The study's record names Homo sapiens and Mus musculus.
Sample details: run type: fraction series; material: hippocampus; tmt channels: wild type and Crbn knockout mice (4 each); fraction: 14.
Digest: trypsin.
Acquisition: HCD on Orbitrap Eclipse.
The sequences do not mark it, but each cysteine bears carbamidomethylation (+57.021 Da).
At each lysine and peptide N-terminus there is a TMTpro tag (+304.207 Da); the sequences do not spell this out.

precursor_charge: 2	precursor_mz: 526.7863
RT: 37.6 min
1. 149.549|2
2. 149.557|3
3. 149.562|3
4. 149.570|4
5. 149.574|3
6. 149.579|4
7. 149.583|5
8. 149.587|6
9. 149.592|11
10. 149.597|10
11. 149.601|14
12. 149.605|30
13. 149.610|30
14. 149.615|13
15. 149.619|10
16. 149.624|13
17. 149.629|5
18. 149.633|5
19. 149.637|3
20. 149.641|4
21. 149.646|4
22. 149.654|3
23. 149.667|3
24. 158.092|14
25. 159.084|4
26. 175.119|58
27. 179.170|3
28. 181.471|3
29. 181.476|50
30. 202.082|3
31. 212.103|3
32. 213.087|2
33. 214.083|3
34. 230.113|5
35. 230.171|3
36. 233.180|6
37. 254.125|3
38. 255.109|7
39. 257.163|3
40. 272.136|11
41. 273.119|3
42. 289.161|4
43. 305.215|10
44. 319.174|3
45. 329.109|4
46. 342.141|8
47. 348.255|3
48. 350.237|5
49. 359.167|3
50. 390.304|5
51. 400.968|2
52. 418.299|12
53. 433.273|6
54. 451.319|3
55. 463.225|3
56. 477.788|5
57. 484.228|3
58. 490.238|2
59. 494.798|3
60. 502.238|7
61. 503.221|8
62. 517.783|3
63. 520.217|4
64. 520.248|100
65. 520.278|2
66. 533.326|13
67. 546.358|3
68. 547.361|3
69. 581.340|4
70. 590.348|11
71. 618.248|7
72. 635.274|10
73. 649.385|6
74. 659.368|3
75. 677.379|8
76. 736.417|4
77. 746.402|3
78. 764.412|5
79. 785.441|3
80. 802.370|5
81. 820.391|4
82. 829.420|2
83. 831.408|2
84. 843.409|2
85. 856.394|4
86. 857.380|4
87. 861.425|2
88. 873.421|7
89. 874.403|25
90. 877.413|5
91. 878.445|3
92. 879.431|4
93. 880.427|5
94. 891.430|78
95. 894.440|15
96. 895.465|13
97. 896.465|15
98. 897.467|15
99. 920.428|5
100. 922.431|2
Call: LDGSGSGR 0.70
Measured neutral mass: 1051.558 Da
What each peak is:
520.248	y6
175.119	y1
158.092	y1-NH3
533.326	b2
418.299	b1
590.348	b3
305.215	tag ion
635.274	y7
503.221	y6-NH3
677.379	b4
502.238	y6-H2O
618.248	y7-NH3
649.385	a4
390.304	a1
359.167	y4-NH3
517.783	parent-H2O^2
659.368	b4-H2O
202.082	internal GSG
463.225	y5
319.174	y3